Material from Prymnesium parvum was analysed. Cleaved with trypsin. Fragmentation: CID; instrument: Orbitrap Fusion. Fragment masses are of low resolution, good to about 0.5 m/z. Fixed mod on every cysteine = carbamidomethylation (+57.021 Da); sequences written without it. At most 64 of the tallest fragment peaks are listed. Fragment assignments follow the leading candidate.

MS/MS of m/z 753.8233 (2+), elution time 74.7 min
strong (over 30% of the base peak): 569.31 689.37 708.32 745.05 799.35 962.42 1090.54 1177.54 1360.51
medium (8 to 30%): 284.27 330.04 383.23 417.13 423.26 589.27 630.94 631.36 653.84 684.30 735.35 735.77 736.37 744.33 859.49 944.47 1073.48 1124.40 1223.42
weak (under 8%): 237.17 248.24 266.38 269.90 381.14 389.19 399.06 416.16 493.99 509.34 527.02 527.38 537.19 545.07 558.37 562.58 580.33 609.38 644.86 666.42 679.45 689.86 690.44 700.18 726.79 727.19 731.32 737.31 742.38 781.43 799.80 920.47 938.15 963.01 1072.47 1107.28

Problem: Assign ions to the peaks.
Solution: 284.27 = y2, 330.04 = b3, 383.23 = y3, 389.19 = a4, 399.06 = b4-H2O, 417.13 = b4, 545.07 = b5, 569.31 = y4, 589.27 = y9++, 653.84 = y10++, 666.42 = y5-H2O, 684.30 = y5, 689.37 = y11++, 708.32 = b6, 745.05 = prec-H2O++, 781.43 = y6-H2O, 799.35 = y6, 944.47 = y7-H2O, 962.42 = y7, 1072.47 = y8-H2O, 1073.48 = y8-NH3, 1090.54 = y8, 1107.28 = b9-NH3, 1124.40 = b9, 1177.54 = y9, 1223.42 = b10, 1360.51 = b11

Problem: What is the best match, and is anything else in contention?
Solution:
  (ac)-SAESQYDDWVHK (secure)

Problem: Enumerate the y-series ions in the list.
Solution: y2, y3, y4, y5, y6, y7, y8, y9, y10 and y11.

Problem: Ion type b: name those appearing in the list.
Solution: b3, b4, b5, b6, b9, b10 and b11.

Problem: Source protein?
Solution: Acetyl-CoA carboxylase (AB1Y20_000719, A0AB34K683), residues 2 to 13.